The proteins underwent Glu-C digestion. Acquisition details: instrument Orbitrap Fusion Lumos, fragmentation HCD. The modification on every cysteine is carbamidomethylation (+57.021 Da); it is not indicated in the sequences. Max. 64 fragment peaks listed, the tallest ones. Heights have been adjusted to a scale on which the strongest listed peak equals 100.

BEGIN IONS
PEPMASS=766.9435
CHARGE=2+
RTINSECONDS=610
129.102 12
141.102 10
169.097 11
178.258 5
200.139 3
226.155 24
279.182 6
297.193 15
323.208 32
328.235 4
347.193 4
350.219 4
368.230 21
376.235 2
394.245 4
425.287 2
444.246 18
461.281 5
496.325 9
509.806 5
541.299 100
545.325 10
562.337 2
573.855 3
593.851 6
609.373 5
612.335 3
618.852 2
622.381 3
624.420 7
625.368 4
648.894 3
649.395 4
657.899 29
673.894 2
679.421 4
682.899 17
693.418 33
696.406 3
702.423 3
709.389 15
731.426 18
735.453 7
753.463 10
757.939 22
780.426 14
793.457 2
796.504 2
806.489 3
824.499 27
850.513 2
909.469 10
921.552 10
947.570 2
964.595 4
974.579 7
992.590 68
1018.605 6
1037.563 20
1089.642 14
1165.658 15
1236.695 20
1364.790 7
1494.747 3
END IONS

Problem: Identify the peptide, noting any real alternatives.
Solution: APKAKKEAPAPPKAE - 0.99

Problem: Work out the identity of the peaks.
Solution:
y3 347.193
y4 444.246
y5 541.299
y6 612.335
y7 709.389
y8 780.426
y9 909.469
y10 1037.563
y11 1165.658
y12 1236.695
y12++ 618.852
y13 1364.790
y13++ 682.899
y14++ 731.426
b2 169.097
b3 297.193
b4 368.230
b5 496.325
b6 624.420
b7 753.463
b8 824.499
b9 921.552
b9++ 461.281
b10 992.590
b11 1089.642
b11++ 545.325
b12++ 593.851
b13++ 657.899
b14++ 693.418
y13-H2O++ 673.894
b3-H2O 279.182
b4-H2O 350.219
b7-H2O 735.453
b8-H2O 806.489
b10-H2O 974.579
b13-H2O++ 648.894
a2 141.102
a8 796.504
a10 964.595
prec-H2O++ 757.939
internal-KA 200.139
internal-PK 226.155
internal-PPK 323.208
internal-KAK 328.235
internal-APPK 394.245
internal-PKAK 425.287
internal-PAPPKA 562.337
b13-H2O++ iso1 649.395